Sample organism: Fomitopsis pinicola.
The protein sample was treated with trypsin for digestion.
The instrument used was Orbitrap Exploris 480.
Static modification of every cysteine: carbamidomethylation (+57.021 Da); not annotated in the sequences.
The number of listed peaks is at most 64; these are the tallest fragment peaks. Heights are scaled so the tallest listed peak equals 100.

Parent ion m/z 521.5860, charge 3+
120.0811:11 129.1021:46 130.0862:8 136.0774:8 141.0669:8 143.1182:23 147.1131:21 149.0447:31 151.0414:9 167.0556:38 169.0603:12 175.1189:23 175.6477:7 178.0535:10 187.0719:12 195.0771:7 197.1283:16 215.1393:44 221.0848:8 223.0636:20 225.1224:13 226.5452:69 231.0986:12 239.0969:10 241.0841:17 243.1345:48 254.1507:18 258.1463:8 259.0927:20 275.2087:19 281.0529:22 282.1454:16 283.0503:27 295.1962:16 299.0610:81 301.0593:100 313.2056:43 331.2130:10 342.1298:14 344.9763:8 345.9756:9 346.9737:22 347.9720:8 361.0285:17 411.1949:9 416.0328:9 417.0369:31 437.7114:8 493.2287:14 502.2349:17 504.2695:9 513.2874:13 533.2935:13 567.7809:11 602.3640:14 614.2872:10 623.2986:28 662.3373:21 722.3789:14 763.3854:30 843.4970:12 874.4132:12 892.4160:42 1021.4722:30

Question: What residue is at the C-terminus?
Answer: Lysine, symbol K.

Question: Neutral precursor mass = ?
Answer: The expression (m/z − 1.00728) × 3 evaluates to 1561.736 Da.

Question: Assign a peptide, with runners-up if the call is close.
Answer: EGLELEETEEEKK
Confidence in the match: firm
Alternative assignments: none

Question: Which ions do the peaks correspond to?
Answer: 129.1021 = y(1)-H2O; 763.3854 = y(6); 1021.4722 = y(8); 623.2986 = y(10)-H2O++; 147.1131 = y(1); 662.3373 = y(5); 275.2087 = y(2); 502.2349 = y(8)-H2O++; 282.1454 = b(3)-H2O; 533.2935 = y(4); 169.0603 = b(2)-H2O; 187.0719 = b(2); 874.4132 = y(7)-H2O; 567.7809 = y(9)++; 258.1463 = y(4)-H2O++; 437.7114 = y(7)-H2O++; 130.0862 = y(1)-NH3

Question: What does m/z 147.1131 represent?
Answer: The signal at m/z 147.1131 corresponds to y(1), namely the last residue (K), charge 1+.

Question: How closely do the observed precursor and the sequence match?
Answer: With a calculated m/z of 521.5859, the error comes to +0.2 ppm.

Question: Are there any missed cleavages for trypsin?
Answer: Missed cleavage count: 1; located after K12.

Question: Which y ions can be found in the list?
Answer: y1, y2, y4, y5, y6, y8 and y9.